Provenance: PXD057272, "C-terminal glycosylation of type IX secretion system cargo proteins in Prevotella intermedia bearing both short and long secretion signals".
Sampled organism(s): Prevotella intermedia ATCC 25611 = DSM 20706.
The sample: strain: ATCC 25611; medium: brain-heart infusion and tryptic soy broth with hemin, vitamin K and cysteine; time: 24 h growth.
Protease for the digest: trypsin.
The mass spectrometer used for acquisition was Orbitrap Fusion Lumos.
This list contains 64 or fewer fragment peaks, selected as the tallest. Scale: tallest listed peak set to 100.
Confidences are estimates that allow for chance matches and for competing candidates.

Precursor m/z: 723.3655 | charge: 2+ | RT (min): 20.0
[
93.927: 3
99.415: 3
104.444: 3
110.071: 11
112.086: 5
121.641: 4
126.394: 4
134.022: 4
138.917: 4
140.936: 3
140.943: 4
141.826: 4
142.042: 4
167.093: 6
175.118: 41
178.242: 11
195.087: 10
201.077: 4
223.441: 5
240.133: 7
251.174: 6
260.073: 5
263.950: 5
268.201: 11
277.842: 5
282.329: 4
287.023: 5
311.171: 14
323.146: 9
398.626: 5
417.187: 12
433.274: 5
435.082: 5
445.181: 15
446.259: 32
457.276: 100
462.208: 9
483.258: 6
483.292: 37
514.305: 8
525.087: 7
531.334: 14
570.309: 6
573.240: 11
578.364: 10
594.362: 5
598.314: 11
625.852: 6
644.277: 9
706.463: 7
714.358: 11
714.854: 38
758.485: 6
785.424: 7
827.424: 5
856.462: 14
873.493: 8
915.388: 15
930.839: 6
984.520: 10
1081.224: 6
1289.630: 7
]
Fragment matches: 175.118 = y1 +R | 531.334 = y4 +TVR | 873.493 = y8 | 598.314 = y11++ +GHQ | 445.181 = b4 | 573.240 = b5 +Q | 644.277 = b6 +A | 915.388 = b9 +GVD | 514.305 = y4-NH3 | 785.424 = y7-NH3 | 856.462 = y8-NH3 | 984.520 = y9-NH3 | 417.187 = a4 | 714.358 = precursor-H2O++ | 714.854 = precursor-NH3++ | 323.146 = internal GHQ | 110.071 = imm. H | 112.086 = imm. R-NH3
ID: SYGHQAGVDTVRR
Confidence: high
Elemental formula: C60H96N22O20 | Intensity explained: 38% | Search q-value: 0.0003